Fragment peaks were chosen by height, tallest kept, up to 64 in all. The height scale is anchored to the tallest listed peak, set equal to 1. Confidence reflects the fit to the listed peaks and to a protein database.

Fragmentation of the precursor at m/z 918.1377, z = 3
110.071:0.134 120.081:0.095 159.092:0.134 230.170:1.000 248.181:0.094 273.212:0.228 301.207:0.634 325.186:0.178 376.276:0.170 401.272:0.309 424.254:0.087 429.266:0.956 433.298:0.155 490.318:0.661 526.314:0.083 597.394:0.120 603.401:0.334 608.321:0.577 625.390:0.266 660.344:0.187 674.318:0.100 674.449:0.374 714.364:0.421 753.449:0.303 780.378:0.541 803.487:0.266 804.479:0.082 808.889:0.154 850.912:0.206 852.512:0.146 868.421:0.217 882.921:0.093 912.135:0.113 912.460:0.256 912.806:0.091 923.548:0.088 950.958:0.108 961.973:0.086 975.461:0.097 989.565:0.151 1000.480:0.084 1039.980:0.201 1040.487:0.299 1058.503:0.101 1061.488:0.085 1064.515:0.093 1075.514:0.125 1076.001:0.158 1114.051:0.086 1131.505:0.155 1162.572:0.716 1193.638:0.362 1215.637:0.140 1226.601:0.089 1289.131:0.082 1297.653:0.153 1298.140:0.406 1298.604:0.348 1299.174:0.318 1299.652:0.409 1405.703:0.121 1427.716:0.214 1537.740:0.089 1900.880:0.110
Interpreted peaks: none
Putative peptide: none found
Precursor neutral mass: 2751.391 Da

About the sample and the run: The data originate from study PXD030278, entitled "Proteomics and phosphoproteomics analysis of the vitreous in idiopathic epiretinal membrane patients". The biological source of the sample is Homo sapiens. Recorded for this sample: material: vitreous humor. Proteins were digested with trypsin. Acquisition details: instrument Orbitrap Exploris 480, fragmentation HCD.